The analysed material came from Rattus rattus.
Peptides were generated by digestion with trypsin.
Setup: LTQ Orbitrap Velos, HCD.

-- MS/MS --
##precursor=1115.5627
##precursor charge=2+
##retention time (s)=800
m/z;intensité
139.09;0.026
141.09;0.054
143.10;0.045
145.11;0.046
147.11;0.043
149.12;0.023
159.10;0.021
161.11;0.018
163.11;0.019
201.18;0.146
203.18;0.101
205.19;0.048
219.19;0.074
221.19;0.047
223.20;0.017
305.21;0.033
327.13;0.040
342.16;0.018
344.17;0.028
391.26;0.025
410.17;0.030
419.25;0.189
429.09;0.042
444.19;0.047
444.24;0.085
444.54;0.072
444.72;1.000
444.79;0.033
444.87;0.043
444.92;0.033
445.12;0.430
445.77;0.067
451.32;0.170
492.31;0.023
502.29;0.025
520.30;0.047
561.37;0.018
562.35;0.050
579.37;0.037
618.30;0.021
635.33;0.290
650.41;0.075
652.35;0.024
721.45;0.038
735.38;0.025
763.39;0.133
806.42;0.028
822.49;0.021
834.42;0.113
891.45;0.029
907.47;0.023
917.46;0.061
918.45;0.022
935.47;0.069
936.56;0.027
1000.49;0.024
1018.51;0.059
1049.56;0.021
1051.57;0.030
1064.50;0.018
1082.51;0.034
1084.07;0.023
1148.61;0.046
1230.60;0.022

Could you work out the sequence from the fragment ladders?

For precursor m/z 1115.5627 and charge 2+: neutral mass 2229.111 Da.

y ions in order from the C-terminus, measured from water plus a proton (19.018):
y1 451.32: +432.30 = K(+304.21)
y2 579.37: +128.05 = Q
y3 650.41: +71.04 = A
y4 721.45: +71.04 = A
y5 822.49: +101.04 = T
y7 1051.57: +229.08 = perhaps D + N (order unknown)
y8 1148.61: +97.04 = P
Interval from the last y ion to the full peptide (MH+): 1081.51 = a stretch that the mass alone does not identify

b series, read from the N-terminus, beginning at a proton (1.007):
b1 419.25: +418.24 = N with the terminal +304.21
b2 520.30: +101.05 = T
b3 635.33: +115.03 = D
b4 763.39: +128.06 = Q
b5 834.42: +71.03 = A
b6 935.47: +101.05 = T
b7 1082.51: +147.04 = M(+15.99)

Sequence with mass gaps: (itraq8)-NTDQATM(ox)P(229.08 Da)TAAQK(itraq8).

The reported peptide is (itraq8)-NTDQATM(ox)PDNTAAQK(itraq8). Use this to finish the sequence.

229.08 Da is DN, whose residues add up to 229.070.
Peptide mass: 2229.116 Da (calculated).

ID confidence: confident, 99%
Peak identities: 635.33 -> b3 | 419.25 -> b1 | 451.32 -> y1 | 763.39 -> b4 | 834.42 -> b5 | 650.41 -> y3 | 935.47 -> b6 | 917.46 -> b6-H2O | 1018.51 -> b7-CH4SO | 562.35 -> y2-NH3 | 520.30 -> b2 | 1148.61 -> y8 | 327.13 -> PDN internal | 721.45 -> y4 | 579.37 -> y2 | 1082.51 -> b7 | 305.21 -> cleaved tag | 1051.57 -> y7 | 806.42 -> a5 | 391.26 -> a1 | 735.38 -> a4 | 502.29 -> b2-H2O | 907.47 -> a6 | 492.31 -> a2 | 1230.60 -> b9-CH4SO | 918.45 -> b6-NH3 | 822.49 -> y5 | 618.30 -> b3-NH3 | 561.37 -> y2-H2O | 1064.50 -> b7-H2O